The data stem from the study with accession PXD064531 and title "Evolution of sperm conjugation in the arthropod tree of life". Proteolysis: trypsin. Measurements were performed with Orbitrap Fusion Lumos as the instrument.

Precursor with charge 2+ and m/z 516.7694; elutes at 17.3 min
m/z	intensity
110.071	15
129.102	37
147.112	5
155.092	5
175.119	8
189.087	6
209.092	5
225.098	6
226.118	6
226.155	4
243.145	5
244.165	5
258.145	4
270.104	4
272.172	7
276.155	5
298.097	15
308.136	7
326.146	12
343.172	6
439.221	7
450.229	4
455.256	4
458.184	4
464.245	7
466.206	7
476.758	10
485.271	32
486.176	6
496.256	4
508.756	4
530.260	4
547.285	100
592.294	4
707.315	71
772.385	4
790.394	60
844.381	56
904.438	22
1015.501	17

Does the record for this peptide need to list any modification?
No, none to report.

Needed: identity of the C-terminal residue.
Lysine [K].

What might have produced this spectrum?
KNPTQTSEK 99%

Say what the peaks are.
129.102: y1-H2O, 147.112: y1, 226.118: b2-NH3, 243.145: b2, 258.145: y2-H2O, 276.155: y2, 592.294: y5, 772.385: y7-H2O, 790.394: y7, 904.438: y8
Likely co-fragmented peptide: TSHC[Carbamidomethyl]PSTSR/2 at m/z 516.73, with 175.119: y1, 189.087: b2, 326.146: b3, 450.229: y4, 486.176: b4, 547.285: y5, 707.315: y6